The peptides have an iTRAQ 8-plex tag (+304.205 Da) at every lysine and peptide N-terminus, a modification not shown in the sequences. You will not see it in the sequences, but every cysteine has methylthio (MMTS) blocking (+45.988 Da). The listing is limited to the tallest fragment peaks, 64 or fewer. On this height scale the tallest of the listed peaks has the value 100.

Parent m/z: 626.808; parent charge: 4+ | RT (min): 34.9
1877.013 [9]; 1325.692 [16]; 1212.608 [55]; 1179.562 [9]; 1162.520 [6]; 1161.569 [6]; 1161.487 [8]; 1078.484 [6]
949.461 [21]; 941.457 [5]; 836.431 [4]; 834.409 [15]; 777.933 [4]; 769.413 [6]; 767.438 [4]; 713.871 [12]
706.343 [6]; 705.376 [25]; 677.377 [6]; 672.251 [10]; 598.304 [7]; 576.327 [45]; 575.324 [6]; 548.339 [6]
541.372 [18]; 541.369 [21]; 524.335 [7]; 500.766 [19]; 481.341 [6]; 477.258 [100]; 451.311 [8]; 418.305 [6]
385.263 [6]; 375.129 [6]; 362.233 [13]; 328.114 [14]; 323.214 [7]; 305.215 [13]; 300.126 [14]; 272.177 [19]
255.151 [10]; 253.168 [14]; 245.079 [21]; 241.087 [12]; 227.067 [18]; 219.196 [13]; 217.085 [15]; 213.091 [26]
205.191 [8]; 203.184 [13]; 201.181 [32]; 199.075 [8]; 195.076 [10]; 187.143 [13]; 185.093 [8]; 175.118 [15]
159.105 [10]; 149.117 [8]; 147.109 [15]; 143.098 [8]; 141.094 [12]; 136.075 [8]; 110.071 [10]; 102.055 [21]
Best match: GDVEEDETIPDSEQDIRPR
Probability: 0.99
Mods: only the fixed ones
Molecular formula: C96[13C]7H166N29[15N]O42
Theoretical neutral mass: 2503.1981 Da
Intensity explained: 45%
Cleavages seen: 11 of 18
Protein: Transportin-1 (TNPO1, Q92973)
Residues: 328-346
Taxon: Homo sapiens
Neutral mass: 2503.203 Da
Annotated peaks: 477.258: b2, 1212.608: y10, 576.327: b3, 705.376: b4, 102.055: immonium E, 500.766: y8 2+, 272.177: y2, 1325.692: y11, 175.118: y1, 834.409: b5, 305.215: whole tag, 362.233: b1, 713.871: y12 2+, 672.251: int. PDSEQD, 524.335: y4-NH3, 1078.484: b7, 548.339: a3, 677.377: a4

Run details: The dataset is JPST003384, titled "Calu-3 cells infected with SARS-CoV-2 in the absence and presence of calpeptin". Sample organism: Homo sapiens. Recorded for this sample: strain: Calu-3; material: cells. Peptides were generated by digestion with trypsin. Instrument used: TripleTOF 5600.